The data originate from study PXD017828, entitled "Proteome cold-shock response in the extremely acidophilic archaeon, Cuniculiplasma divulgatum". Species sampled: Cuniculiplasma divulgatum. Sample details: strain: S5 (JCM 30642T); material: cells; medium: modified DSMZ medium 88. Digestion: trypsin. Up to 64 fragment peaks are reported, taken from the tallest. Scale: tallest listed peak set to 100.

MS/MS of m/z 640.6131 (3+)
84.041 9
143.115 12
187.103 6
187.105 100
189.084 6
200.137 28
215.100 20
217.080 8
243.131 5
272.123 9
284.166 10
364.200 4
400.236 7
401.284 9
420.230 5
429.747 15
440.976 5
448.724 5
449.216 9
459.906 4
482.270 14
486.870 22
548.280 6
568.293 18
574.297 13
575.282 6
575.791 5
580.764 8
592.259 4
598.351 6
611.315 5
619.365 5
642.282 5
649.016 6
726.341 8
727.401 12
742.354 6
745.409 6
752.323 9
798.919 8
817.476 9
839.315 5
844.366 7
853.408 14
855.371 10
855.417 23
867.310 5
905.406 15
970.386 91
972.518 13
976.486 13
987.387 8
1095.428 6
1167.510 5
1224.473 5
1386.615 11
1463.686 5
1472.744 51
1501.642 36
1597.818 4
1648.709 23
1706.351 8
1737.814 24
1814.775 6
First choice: DVGFDC[Carbamidomethyl]SYHIDEPTHK (99%)
Elemental formula: C83H118N22O29S; Monoisotopic mass: 1918.8156 Da; Backbone bonds with an ion: 8 of 15; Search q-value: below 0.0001; Taxon: Cuniculiplasma divulgatum; Neutral mass: 1918.817 Da; Order not shown by the fragments: D1-V2, C6-Y8, H9-I10, P13-K16
Explained peaks: y4 = 482.27 | y5 = 611.32 | y6 = 726.34 | y8 = 976.49 | y11 = 1386.62 | y12 = 1501.64 | y13 = 1648.71 | b2 = 215.10 | b3 = 272.12 | y14-H2O++ = 844.37 | a2 = 187.11